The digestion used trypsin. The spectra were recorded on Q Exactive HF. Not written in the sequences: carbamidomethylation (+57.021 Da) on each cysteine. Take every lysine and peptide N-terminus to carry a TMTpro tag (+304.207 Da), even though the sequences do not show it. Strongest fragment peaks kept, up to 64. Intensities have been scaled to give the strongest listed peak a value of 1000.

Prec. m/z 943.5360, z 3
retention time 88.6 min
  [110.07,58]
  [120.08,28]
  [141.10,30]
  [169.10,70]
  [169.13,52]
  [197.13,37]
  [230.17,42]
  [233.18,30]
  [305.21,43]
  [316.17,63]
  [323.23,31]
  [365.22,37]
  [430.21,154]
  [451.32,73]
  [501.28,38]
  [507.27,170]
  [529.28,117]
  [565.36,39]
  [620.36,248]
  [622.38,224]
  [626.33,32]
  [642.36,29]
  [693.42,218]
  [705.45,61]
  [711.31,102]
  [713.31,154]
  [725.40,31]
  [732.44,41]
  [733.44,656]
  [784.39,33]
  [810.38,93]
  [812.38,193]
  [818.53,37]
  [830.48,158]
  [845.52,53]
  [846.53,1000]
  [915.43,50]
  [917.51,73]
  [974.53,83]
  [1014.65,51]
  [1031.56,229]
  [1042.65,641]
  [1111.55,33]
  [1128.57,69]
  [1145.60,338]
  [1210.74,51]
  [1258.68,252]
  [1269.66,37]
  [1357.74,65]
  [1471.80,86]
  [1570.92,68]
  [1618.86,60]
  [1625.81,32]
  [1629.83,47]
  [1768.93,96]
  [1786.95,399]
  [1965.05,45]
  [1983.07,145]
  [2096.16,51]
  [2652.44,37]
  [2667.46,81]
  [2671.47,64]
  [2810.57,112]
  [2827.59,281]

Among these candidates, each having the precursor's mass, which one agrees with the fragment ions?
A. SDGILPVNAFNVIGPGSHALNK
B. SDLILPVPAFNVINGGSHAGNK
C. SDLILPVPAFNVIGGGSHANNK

B = SDLILPVPAFNVINGGSHAGNK. Number of matched b and y ions: 3 for A, 23 for B and 19 for C.

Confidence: confident
Marked peaks: 110.07: immonium H, 120.08: immonium F, 141.10: internal PA-CO, 169.10: internal PA, 169.13: internal PV-CO, 197.13: internal PV, 305.21: tag ion, 316.17: internal PAF, 365.22: internal PVPA, 430.21: internal PAFN, 451.32: y1, 507.27: b2, 529.28: internal PAFNV, 565.36: y2, 620.36: b3, 622.38: y3, 626.33: internal PVPAFN, 642.36: internal PAFNVI, 693.42: y4, 705.45: a4, 733.44: b4, 818.53: a5, 830.48: y5, 846.53: b5, 917.51: y6, 974.53: y7, 1014.65: a7, 1031.56: y8, 1042.65: b7, 1128.57: y9-NH3, 1145.60: y9, 1210.74: b9, 1258.68: y10, 1357.74: y11, 1471.80: y12, 1570.92: b12, 1618.86: y13, 1786.95: y15, 1965.05: y17-H2O, 1983.07: y17, 2096.16: y18